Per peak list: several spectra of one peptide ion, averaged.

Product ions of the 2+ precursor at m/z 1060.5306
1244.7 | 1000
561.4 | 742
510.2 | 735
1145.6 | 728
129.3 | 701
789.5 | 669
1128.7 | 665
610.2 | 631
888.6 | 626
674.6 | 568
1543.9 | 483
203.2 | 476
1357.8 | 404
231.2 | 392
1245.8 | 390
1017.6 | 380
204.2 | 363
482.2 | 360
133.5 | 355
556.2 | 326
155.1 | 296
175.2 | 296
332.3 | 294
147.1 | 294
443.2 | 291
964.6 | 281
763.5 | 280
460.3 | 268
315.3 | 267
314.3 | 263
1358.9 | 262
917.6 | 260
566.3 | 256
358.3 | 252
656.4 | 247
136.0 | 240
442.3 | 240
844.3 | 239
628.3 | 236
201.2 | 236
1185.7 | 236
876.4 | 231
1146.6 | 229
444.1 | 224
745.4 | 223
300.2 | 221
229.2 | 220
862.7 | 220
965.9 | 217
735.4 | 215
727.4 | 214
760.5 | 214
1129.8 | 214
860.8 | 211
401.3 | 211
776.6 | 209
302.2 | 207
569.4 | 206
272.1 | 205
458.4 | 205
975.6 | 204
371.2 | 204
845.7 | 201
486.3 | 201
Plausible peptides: {"VMASSTGEIVQEVDLTQQGK": "99%"}
Modified residues: none
Formula: C88H150N24O34S
Intensity explained: 54%
Cleavages seen: 15 of 19
Residues the ladder does not order: V1-M2, S4-T6, G7-E8
Fragment ions:
- y1, 147.1
- a2, 203.2
- y2, 204.2
- b2, 231.2
- b3, 302.2
- y3-H2O, 314.3
- y3-NH3, 315.3
- y3, 332.3
- b4-H2O, 371.2
- y4-H2O, 442.3
- y4-NH3, 443.2
- b5-H2O, 458.4
- y4, 460.3
- y5, 561.4
- y6-H2O, 656.4
- y6, 674.6
- a8, 735.4
- b8-H2O, 745.4
- b8, 763.5
- y7, 789.5
- b9, 876.4
- y8, 888.6
- b10, 975.6
- y9, 1017.6
- y10, 1145.6
- y10 M+1, 1146.6
- y11, 1244.7
- y11 M+1, 1245.8
- y12, 1357.8
- y12 M+1, 1358.9
- y14, 1543.9

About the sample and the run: Sample organism: Zea mays. Fragmentation used: HCD. Low-resolution MS/MS; allow 0.5 m/z on fragment masses.